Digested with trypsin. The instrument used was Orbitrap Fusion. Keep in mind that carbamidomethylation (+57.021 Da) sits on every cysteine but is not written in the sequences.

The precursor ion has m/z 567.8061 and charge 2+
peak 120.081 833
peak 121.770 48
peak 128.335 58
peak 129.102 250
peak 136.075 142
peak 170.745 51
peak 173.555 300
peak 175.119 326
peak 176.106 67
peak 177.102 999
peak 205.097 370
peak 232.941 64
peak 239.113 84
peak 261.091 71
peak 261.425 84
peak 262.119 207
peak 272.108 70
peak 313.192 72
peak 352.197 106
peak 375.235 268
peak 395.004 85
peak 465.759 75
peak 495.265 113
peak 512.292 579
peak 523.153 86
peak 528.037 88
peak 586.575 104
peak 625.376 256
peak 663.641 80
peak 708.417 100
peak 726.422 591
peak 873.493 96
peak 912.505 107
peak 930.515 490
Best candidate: GFGFTIHTVR
Probability correct: 0.99
Mods: none
Elemental formula: C53H79N15O13
Precursor mass error: -0.5 ppm
Explained intensity: 78%
Bond coverage: 7 of 9
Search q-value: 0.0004
Order taken from the database: G1-F2, T8-V9
Annotated peaks: 175.119: y1, 375.235: y3, 512.292: y4, 625.376: y5, 313.192: y5(2+), 726.422: y6, 873.493: y7, 930.515: y8, 465.759: y8(2+), 205.097: b2, 262.119: b3, 495.265: y4-NH3, 708.417: y6-H2O, 912.505: y8-H2O, 177.102: a2, 239.113: HT internal, 352.197: TIH internal, 120.081: imm(F)